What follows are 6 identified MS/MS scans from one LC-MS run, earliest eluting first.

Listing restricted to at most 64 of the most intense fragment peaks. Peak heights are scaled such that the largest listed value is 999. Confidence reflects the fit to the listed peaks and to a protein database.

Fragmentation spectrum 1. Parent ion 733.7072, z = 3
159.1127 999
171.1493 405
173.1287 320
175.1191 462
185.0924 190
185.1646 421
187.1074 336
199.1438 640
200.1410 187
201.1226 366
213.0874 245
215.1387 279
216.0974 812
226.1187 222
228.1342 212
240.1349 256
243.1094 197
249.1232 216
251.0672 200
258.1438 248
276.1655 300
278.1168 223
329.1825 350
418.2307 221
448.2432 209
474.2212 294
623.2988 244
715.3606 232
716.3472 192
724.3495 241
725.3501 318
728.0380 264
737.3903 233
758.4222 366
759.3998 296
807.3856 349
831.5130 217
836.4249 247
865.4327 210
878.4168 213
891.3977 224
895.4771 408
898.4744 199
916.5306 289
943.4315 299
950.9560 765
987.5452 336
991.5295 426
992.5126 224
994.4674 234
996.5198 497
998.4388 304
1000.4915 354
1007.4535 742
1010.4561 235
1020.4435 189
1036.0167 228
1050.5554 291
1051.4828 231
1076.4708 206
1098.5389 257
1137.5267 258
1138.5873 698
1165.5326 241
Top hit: KAVC[Carbamidomethyl]DTSLTQVTHNIEAVGR
Match confidence: 0.90
Other possibilities: none
Elemental formula: C91H155N29O32S | Neutral mass: 2198.100 Da | Order not shown by the fragments: C4-V11, N14-G19
Marked peaks:
y_17^2 950.9560
y_9 996.5198
y_1 175.1191
y_8 895.4771
y_7 758.4222
y_18^2 1000.4915
parent-NH3^3 728.0380
y_19^2 1036.0167
y_8^2 448.2432
b_2 200.1410

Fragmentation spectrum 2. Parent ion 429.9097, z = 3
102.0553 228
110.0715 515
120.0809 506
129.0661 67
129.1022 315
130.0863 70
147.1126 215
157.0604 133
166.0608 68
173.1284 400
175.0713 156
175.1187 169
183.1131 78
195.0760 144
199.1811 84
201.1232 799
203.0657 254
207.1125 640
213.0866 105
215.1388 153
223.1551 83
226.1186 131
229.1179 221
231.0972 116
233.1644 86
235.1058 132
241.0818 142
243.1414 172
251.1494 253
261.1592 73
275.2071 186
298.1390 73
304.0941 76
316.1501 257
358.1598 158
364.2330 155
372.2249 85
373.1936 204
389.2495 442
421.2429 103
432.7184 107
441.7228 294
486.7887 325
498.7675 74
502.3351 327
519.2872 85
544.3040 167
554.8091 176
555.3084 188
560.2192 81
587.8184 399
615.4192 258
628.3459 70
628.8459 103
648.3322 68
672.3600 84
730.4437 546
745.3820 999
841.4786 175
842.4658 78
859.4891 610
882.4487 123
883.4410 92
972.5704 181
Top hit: LSDLEDLINKK
Match confidence: 0.99
Other possibilities: none
Elemental formula: C56H98N14O20 | Neutral mass: 1286.707 Da | Order not shown by the fragments: none
Marked peaks:
b_2 201.1232
y_7 859.4891
y_6 730.4437
y_3 389.2495
a_2 173.1284
y_10^2 587.8184
y_4 502.3351
y_8^2 486.7887
y_1-H2O 129.1022
y_5 615.4192
b_3 316.1501
SD internal 203.0657
E immonium 102.0553
DL internal 229.1179
y_1 147.1126
y_2 275.2071
y_8 972.5704
y_7-H2O 841.4786
y_9^2 544.3040
DLE internal 358.1598
SD-CO internal 175.0713
y_7-H2O^2 421.2429
y_3-NH3 372.2249
b_2-H2O 183.1131
y_7-NH3 842.4658
b_3-H2O 298.1390
y_1-NH3 130.0863

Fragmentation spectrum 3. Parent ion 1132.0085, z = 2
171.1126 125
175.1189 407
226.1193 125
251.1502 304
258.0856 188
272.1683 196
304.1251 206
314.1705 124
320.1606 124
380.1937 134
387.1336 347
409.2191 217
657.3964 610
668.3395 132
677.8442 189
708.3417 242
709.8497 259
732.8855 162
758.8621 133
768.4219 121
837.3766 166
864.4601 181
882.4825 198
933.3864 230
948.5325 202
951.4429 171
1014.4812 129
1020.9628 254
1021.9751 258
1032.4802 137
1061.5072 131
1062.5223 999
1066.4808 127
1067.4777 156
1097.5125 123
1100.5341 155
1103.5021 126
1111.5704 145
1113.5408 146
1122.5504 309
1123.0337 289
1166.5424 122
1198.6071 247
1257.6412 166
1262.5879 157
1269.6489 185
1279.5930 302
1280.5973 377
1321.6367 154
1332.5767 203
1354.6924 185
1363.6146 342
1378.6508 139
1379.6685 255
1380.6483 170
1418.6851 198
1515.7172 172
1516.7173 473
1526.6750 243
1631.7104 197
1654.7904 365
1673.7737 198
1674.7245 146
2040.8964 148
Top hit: EALFEFYGEDPKESPDYAR
Match confidence: 0.99
Other possibilities: none
Elemental formula: C103H143N23O35 | Neutral mass: 2262.002 Da | Order not shown by the fragments: E1-L3, F4-F6, G8-D10, P11-K12, E13-D16, Y17-A18
Marked peaks:
y_9 1062.5223
y_1 175.1189
y_12 1363.6146
y_13 1526.6750
y_3 409.2191
y_7 837.3766
b_3 314.1705

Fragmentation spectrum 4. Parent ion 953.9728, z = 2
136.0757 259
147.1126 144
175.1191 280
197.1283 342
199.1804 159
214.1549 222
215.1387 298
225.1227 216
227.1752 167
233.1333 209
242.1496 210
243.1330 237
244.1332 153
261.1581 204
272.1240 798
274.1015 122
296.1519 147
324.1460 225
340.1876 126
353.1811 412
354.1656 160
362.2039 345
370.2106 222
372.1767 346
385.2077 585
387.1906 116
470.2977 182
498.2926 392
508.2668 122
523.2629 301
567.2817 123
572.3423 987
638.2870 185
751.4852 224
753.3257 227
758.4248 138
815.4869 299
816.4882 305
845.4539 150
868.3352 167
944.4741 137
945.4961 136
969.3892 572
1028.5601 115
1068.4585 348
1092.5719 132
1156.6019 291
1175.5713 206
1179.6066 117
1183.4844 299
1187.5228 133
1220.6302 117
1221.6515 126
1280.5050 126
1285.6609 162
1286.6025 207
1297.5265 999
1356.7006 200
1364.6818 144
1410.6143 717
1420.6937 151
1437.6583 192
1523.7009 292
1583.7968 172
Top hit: QLQVDFSNESWPITGGK with an M+1 precursor
Match confidence: 0.90
Other possibilities: none
Elemental formula: C85H128N22O28 | Neutral mass: 1905.931 Da (M+1 peak) | Order not shown by the fragments: Q1-L2, D5-F6, S7-E9, P12-I13
Marked peaks:
y_6 572.3423
b_3-NH3 353.1811
y_4 362.2039
b_3 370.2106
a_2 214.1549
b_2-NH3 225.1227
b_2 242.1496
y_11 1175.5713
y_3 261.1581
y_13 1437.6583
y_3-NH3 244.1332
y_8 845.4539
y_1 147.1126
y_7 758.4248
parent-H2O^2 944.4741
b_5-NH3 567.2817

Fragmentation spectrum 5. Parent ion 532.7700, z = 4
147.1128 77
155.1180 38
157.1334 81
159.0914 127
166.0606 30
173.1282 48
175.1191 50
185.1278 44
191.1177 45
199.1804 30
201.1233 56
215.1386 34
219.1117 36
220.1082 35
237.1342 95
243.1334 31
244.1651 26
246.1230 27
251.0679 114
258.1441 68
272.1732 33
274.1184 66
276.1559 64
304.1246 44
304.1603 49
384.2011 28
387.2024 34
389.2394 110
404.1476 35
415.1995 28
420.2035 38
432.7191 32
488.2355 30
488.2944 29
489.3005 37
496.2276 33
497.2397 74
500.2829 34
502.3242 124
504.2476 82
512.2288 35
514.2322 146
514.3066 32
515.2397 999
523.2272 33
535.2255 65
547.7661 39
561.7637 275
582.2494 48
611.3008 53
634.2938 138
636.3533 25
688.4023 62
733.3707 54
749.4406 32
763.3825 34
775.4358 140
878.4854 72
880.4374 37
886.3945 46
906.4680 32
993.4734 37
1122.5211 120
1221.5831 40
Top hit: VHFLHETEEVMSWILEK with an M+1 precursor
Match confidence: 0.90
Other possibilities: none
Elemental formula: C98H147N23O28S | Neutral mass: 2127.051 Da (M+1 peak) | Order not shown by the fragments: V1-H2, L4-E6
Marked peaks:
b_9^2 561.7637
y_6 775.4358
W immonium 159.0914
y_4 502.3242
b_9 1122.5211
y_3 389.2394
b_2 237.1342
y_1 147.1128
b_8^2 497.2397
y_2-H2O 258.1441
y_2 276.1559
y_5 688.4023
b_10^2 611.3008
b_10 1221.5831
b_8 993.4734
SWIL internal 500.2829
SWI internal 387.2024
b_6 763.3825
y_7 906.4680
b_7^2 432.7191
b_8-H2O^2 488.2355
b_3 384.2011

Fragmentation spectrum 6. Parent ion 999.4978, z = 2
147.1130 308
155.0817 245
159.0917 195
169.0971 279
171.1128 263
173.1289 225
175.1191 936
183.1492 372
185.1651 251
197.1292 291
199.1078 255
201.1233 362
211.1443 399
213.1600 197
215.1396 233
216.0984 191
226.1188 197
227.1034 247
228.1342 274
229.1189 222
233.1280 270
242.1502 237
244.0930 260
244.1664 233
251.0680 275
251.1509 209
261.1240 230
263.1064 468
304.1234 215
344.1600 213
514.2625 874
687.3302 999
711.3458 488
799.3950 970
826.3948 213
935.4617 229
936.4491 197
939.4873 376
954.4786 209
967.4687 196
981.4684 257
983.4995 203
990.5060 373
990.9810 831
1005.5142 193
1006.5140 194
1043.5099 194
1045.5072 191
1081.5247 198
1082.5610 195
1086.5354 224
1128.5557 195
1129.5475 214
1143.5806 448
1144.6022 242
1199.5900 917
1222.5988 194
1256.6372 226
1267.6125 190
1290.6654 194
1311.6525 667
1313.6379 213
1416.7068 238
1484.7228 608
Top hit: RLEDLGDAIVNDFAYMR
Match confidence: 0.90
Other possibilities: none
Elemental formula: C87H136N24O28S | Neutral mass: 1996.981 Da | Order not shown by the fragments: R1-D4, L5-D7, I9-D12, F13-M16
Marked peaks:
y_5 687.3302
b_7 799.3950
y_1 175.1191
y_10 1199.5900
b_4 514.2625
parent-NH3^2 990.9810
b_12 1311.6525
y_13 1484.7228
GDA internal 244.0930
y_9 1128.5557

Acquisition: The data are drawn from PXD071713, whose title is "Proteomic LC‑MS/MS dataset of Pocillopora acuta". Source species: Pocillopora acuta. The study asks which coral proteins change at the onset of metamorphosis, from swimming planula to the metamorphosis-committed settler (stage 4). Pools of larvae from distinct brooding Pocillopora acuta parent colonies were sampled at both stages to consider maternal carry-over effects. Conditions of this sample: material: whole larvae (pool of 10); time: stage 4 settler. Proteins were cut into peptides with trypsin. Fragment spectra were generated by HCD and measured on Q Exactive HF.